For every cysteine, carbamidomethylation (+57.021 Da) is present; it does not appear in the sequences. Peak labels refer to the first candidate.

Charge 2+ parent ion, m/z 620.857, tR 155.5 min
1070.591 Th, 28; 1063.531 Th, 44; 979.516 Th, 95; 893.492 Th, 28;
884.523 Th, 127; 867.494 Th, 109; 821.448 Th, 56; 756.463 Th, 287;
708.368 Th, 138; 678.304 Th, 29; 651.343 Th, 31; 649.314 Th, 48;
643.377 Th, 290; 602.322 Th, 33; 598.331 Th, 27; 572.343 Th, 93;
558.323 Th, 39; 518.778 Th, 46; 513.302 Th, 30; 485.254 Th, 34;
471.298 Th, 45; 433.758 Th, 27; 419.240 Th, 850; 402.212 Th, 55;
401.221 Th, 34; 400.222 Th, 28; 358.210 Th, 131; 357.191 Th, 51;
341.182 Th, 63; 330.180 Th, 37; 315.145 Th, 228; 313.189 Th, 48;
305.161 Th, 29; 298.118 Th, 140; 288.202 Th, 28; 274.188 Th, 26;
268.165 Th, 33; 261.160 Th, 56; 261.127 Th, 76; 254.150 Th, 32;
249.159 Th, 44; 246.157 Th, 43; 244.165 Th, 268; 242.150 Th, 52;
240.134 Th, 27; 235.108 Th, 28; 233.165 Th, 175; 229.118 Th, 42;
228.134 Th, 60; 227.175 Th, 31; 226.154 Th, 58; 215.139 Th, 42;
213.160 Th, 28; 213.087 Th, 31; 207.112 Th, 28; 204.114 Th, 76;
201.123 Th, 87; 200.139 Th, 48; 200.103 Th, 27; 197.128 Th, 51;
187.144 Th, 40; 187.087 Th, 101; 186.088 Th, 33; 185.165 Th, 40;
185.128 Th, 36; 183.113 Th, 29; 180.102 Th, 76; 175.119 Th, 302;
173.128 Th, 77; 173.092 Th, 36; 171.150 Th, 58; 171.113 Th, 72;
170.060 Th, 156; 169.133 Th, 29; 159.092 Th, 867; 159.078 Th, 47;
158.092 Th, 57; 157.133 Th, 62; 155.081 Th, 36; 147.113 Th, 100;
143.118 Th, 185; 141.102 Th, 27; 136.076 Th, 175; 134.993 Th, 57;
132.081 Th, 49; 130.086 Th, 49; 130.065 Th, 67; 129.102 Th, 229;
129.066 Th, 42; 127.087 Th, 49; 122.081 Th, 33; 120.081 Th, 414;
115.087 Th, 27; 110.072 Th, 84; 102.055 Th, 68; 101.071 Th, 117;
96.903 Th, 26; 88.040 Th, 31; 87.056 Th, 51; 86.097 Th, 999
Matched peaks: imm L/I at 86.097; imm W at 159.092; y6 at 643.377; y7 at 756.463; y2 at 244.165; y1-18 at 129.102; a2 at 143.118; y3 at 358.210; y8 at 884.523; imm Q at 101.071; y8-17 at 867.494; y1 at 147.113; y5 at 572.343; b2 at 171.113; y3-17 at 341.182; y2-18 at 226.154; imm N at 87.056; b3 at 357.191; y1-17 at 130.086; y6-18^2 at 313.189; y4 at 471.298; b4 at 485.254; internal ATLN at 400.222; y9 at 1070.591; y8-18^2 at 433.758; b5 at 598.331
First choice: GLWQLATLNPK [confident, 99%]
Modified residues: none
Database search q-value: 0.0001
Neutral mass: 1239.699 Da

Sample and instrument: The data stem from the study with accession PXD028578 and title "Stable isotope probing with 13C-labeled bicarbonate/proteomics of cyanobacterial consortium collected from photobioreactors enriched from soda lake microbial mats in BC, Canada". Sample details: organism: cyanobacterial consortium (Candidatus Phormidium alkaliphilum with heterotrophic bacteria); material: cell pellet; treatment: 13C-bicarbonate (2% 13C); setting: stirred photobioreactor, 16:8 h light:dark. Protease for the digest: trypsin. Mass spectrometer Q Exactive, fragmentation HCD.